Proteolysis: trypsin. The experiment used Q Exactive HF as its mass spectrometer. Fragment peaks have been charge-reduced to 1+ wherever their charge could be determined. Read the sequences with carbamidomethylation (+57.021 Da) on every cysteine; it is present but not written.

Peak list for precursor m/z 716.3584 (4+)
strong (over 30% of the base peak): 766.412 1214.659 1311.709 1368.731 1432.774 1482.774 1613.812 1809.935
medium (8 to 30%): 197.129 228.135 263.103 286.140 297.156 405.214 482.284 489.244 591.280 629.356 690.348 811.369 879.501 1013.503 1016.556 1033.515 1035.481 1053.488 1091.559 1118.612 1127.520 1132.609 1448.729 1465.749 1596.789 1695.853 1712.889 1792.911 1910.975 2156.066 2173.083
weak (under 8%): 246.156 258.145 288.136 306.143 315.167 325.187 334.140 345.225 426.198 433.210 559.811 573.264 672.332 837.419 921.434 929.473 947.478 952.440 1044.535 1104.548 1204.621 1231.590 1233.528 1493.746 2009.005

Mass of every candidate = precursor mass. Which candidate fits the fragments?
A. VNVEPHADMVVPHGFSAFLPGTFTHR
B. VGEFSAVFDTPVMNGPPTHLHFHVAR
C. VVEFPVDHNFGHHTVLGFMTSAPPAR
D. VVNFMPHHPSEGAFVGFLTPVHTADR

Option B. The number of matched b and y ions is 0 for A, 24 for B, 2 for C and 1 for D.

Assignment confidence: almost certain, 99%
Fragment ions: y2 at 246.156 | y3 at 345.225 | y4 at 482.284 | y5 at 629.356 | y6 at 766.412 | y7 at 879.501 | y8 at 1016.556 | y10 at 1214.659 | y11 at 1311.709 | y12 at 1368.731 | y13 at 1482.774 | y14 at 1613.812 | y15 at 1712.889 | y16 at 1809.935 | y17 at 1910.975 | y18++ at 1013.503 | y19 at 2173.083 | b3 at 286.140 | b4 at 433.210 | b6 at 591.280 | b7 at 690.348 | b8 at 837.419 | b9 at 952.440 | b10 at 1053.488 | y13-NH3 at 1465.749 | y14-NH3 at 1596.789 | y15-NH3 at 1695.853 | y16-NH3 at 1792.911 | y17-NH3++ at 947.478 | y18-NH3 at 2009.005 | y19-NH3 at 2156.066 | b6-H2O at 573.264 | b7-H2O at 672.332 | b10-H2O at 1035.481 | b12-H2O at 1231.590 | a3 at 258.145 | a4 at 405.214 | int PV at 197.129 | int FD at 263.103 | int FSA-H2O at 288.136 | int FSA at 306.143 | int GEF at 334.140